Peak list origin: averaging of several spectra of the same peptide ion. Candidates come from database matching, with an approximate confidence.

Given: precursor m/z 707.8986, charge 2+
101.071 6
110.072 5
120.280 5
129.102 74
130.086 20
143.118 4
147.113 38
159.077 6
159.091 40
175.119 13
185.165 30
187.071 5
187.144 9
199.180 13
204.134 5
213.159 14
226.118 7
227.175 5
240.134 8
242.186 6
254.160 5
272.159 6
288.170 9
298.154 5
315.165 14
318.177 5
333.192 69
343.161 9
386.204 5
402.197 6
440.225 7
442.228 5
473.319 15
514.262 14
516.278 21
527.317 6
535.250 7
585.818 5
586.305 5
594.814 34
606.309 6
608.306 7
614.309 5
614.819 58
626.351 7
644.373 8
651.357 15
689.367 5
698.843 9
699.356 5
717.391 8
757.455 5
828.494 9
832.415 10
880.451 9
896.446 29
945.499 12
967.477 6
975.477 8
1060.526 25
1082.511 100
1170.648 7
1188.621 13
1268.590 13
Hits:
- ILKDLDEDIRGK	99%
Molecular formula: C61H107N17O21
Calculated monoisotopic mass: 1413.7827 Da
Share of listed intensity explained: 32%
Bonds covered: 9 of 11
Protein match: Hypoxanthine phosphoribosyltransferase (hpt, P0A9M2)
Ion assignments:
ion	m/z
y1	147.113
y2	204.134
y4	473.319
y6	717.391
y7	832.415
y8	945.499
y9	1060.526
y10	1188.621
y10^2	594.814
y11^2	651.357
b2	227.175
y1-H2O	129.102
y1-NH3	130.086
y10-NH3^2	586.305
a2	199.180
internal EDIR	514.262

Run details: Sampled organism(s): Escherichia coli. Fragmentation used: HCD.